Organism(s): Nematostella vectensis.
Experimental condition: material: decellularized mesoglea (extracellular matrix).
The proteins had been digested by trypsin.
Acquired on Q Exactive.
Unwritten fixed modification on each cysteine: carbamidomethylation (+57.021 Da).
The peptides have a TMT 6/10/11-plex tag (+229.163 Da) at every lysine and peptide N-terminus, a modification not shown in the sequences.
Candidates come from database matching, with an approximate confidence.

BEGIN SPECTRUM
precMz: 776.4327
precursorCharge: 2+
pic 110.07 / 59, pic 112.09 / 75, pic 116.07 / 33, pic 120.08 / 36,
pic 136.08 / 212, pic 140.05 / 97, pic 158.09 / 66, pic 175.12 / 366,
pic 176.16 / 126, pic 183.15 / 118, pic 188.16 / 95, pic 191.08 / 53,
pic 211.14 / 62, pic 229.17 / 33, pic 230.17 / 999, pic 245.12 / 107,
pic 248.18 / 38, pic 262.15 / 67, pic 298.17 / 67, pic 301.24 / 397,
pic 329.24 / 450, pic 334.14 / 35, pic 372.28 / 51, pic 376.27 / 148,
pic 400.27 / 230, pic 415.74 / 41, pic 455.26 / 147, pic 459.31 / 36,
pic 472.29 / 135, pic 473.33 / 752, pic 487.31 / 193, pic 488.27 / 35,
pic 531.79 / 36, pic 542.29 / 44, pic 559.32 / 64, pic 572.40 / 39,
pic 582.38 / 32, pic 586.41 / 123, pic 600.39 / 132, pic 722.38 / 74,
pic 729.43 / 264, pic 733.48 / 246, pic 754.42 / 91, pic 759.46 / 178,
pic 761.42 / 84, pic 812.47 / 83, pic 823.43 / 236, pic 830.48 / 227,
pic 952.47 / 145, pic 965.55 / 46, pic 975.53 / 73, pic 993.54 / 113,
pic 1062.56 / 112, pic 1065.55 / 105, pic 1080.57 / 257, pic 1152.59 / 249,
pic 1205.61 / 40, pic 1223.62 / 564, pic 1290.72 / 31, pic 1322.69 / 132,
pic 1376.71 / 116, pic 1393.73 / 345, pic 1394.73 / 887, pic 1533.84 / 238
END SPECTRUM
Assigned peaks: 230.17 is intact tag, 1223.62 is y11, 329.24 is b1, 301.24 is a1, 175.12 is y1, 729.43 is b5, 1080.57 is b8, 1152.59 is y10, 823.43 is y7, 400.27 is b2, 830.48 is b6, 136.08 is Y immonium, 487.31 is b3, 455.26 is y4-17, 952.47 is y8, 472.29 is y4, 600.39 is b4, 183.15 is int. PI-28, 993.54 is b7, 1062.56 is b8-18, 245.12 is y2-17, 1065.55 is y9, 812.47 is b6-18, 112.09 is R-17 immonium, 722.38 is y6, 975.53 is b7-18, 262.15 is y2, 298.17 is int. SPI, 158.09 is y1-17, 559.32 is y5, 211.14 is int. PI, 372.28 is a2, 965.55 is a7, 542.29 is y5-17, 1205.61 is y11-18, 572.40 is a4, 459.31 is a3, 582.38 is b4-18, 1290.72 is b10
Shortlist:
- VASLETYSPISR (secure, 99%)
Modified residues: only the fixed ones | Monoisotopic mass: 1550.8507 Da | Error: +0.1 ppm | Matched intensity: 62% | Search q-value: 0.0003 | Neutral mass: 1550.851 Da